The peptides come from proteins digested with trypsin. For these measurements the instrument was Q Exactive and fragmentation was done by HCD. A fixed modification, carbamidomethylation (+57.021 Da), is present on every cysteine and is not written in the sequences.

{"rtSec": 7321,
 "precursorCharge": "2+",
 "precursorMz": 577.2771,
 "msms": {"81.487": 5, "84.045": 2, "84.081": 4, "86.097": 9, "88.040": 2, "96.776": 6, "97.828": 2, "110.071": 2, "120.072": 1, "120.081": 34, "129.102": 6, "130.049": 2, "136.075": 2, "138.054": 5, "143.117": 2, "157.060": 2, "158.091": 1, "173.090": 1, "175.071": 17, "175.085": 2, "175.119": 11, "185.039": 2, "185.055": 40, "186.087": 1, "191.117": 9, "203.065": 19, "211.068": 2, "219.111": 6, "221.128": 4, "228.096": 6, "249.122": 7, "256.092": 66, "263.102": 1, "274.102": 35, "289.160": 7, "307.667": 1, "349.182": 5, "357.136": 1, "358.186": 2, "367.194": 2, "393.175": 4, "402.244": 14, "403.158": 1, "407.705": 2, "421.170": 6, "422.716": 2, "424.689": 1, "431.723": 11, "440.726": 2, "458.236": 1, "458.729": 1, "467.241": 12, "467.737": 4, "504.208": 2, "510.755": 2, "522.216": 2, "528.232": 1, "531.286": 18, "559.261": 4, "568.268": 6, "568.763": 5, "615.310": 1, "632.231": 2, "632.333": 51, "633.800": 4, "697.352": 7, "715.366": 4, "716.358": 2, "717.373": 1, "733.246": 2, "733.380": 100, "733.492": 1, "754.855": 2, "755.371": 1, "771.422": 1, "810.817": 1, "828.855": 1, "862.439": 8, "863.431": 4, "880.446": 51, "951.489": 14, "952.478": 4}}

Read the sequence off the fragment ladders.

Converting the precursor at m/z 577.2771 (2+) to neutral mass gives 1152.540 Da.

Here is the y series, read from the C-terminus and starting from water plus a proton (19.018):
y1 175.119: +156.101 = R
y2 289.160: +114.041 = N
y3 402.244: +113.084 = L/I
y4 531.286: +129.042 = E
y5 632.333: +101.047 = T
y6 733.380: +101.047 = T
y7 880.446: +147.066 = F
y8 951.489: +71.043 = A
From: last y ion; to: whole peptide (MH+); difference: 202.06 = a gap (could be A + M, or D + S, in either order)

From the N-terminus, the b series, with one proton (1.007) as its origin:
b2 203.065: +202.058 = a gap (could be A + M, or D + S, in either order)
b3 274.102: +71.037 = A
b4 421.170: +147.068 = F
b5 522.216: +101.046 = T

Putting the steps together: (202.058 Da)AFTTELNR. This is not a full sequence. I and L are not distinguished.

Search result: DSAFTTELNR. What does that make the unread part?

DS accounts for the 202.058 gap (calc. 202.059).
Total: 1152.541 Da calculated, 1152.540 Da from the precursor.

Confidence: 99%
Peak identities: 84.045 immonium E-H2O, 86.097 immonium L/I, 88.040 a1, 120.081 immonium F, 158.091 y1-NH3, 175.071 a2, 175.119 y1, 185.055 b2-H2O, 191.117 internal-AF-CO, 203.065 b2, 219.111 internal-AF, 221.128 internal-FT-CO, 249.122 internal-FT, 256.092 b3-H2O, 274.102 b3, 289.160 y2, 307.667 y5-H2O 2+, 358.186 y6-H2O 2+, 367.194 y6 2+, 393.175 a4, 402.244 y3, 403.158 b4-H2O, 421.170 b4, 431.723 y7-H2O 2+, 440.726 y7 2+, 467.241 y8-H2O 2+, 467.737 y8-NH3 2+, 504.208 b5-H2O, 510.755 y9-H2O 2+, 522.216 b5, 531.286 y4, 568.268 precursor-H2O 2+, 568.763 precursor-NH3 2+, 615.310 y5-NH3, 632.333 y5, 715.366 y6-H2O, 716.358 y6-NH3, 733.380 y6, 862.439 y7-H2O, 880.446 y7, 951.489 y8